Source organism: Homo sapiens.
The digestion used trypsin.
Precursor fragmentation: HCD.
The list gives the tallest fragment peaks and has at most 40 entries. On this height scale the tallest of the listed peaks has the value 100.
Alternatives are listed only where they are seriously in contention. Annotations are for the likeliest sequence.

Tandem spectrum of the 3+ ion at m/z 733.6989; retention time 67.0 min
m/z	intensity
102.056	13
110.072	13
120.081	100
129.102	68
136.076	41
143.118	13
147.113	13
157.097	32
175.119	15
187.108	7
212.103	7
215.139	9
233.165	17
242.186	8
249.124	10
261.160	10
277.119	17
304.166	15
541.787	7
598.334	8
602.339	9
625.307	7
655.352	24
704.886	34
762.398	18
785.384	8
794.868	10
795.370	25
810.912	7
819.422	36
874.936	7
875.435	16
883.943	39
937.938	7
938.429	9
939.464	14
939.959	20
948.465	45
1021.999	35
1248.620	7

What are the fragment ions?
  175.119 y1 +R
  602.339 y5
  541.787 y9++
  598.334 y10++ +L
  655.352 y11++ +N
  704.886 y12++ +V
  762.398 y13++ +D
  819.422 y14++ +N
  883.943 y15++ +E
  948.465 y16++ +E
  1021.999 y17++ +F
  157.097 b1 +[+43.0058]-L
  304.166 b2 +F
  810.912 y14-NH3++
  874.936 y15-H2O++
  875.435 y15-NH3++
  939.464 y16-H2O++
  939.959 y16-NH3++
  129.102 a1
  215.139 internal LT
  249.124 internal FE-CO
  277.119 internal FE
  102.056 imm(E)
  110.072 imm(H)
  120.081 imm(F)

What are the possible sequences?
- [+43.0058]-LFEENDVNLTHIESRPSR	99%

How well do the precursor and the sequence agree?
Calculated m/z: 733.6978; error: +1.5 ppm.

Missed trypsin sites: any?
No, none.

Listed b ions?
b1 and b2.

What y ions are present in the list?
y1, y5, y9, y10, y11, y12, y13, y14, y15, y16 and y17.